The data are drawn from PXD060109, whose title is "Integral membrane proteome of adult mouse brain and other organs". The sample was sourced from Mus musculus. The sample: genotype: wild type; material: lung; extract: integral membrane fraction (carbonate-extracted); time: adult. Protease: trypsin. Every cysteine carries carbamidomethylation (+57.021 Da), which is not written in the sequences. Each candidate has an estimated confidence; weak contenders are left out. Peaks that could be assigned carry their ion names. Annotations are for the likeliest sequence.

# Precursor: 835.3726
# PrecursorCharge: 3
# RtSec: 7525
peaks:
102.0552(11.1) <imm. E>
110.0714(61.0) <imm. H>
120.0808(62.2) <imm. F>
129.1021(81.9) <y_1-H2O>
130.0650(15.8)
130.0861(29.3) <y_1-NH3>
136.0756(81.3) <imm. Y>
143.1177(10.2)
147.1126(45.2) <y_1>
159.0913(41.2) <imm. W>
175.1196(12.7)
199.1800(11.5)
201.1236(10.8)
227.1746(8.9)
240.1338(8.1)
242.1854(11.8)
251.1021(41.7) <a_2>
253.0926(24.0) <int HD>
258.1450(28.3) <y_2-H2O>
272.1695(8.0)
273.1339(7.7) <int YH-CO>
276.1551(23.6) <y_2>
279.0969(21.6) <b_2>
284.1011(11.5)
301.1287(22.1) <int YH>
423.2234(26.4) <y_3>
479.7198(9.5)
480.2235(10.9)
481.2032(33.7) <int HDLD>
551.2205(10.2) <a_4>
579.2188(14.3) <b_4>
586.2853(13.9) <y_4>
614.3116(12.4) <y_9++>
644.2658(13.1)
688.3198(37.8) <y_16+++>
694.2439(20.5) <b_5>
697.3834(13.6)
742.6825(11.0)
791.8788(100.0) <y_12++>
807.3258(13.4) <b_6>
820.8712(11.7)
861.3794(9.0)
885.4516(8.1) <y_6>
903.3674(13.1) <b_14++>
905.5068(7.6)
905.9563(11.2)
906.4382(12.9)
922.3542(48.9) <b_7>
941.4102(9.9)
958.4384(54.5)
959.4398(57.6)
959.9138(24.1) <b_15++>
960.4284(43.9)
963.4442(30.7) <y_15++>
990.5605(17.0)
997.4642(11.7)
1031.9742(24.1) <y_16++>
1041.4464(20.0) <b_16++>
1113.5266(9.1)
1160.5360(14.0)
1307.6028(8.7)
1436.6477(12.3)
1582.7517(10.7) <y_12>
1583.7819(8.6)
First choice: DYYHDLDPEEARDWLYFEK
Reliability: 99%
PTMs: none
Elemental formula: C116H154N26O37
Precursor error: -0.3 ppm
Cleavages seen: 13 of 18
Source protein: Heat shock 70 kDa protein 12B (Hspa12b, Q9CZJ2)
Location: 124-142
Measured neutral mass: 2503.096 Da
Residues the ladder does not order: D1-Y2, P8-E10, A11-D13